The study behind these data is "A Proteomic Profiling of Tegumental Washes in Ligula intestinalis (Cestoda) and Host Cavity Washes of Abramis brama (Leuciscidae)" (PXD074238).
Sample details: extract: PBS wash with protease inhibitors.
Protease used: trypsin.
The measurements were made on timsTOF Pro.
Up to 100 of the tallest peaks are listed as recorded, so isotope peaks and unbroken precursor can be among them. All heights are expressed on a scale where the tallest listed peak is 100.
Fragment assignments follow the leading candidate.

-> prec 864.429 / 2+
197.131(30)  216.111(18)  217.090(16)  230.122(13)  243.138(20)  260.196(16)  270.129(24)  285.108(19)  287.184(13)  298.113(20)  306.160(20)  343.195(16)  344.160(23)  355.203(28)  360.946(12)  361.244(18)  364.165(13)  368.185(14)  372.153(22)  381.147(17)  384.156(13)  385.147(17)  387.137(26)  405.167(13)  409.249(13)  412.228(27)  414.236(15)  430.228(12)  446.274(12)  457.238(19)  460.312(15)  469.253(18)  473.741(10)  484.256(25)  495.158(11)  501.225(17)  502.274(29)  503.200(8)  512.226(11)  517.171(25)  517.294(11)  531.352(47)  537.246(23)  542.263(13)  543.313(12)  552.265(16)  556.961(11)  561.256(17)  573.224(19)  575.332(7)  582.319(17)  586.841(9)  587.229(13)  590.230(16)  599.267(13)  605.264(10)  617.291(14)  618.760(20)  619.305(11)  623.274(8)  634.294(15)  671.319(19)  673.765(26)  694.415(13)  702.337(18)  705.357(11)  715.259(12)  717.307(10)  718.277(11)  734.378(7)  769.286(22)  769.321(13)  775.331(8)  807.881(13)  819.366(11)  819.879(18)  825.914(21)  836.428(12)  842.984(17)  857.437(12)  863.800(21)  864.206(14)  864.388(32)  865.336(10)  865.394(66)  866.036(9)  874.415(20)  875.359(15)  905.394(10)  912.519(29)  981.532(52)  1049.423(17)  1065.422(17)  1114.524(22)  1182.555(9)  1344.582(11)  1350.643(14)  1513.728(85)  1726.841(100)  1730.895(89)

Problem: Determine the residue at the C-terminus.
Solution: K, lysine.

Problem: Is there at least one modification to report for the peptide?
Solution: The answer is no.

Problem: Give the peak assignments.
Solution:
y2+ +LK 260.196
y3+ +T 361.244
y4+ +V 460.312
y5+ +A 531.352
y6+ +Y 694.415
y9+ +ASE 981.532
y14+ 1513.728
y15++ +T 807.881
b3+ +LTQ 343.195
b4+ +S 430.228
b9+ 905.394
b2-H2O+ 197.131
b6-NH3+ 599.267

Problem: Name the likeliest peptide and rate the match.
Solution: LTQSADMASEYAVTLK
Confidence: 0.99

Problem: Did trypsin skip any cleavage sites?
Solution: No.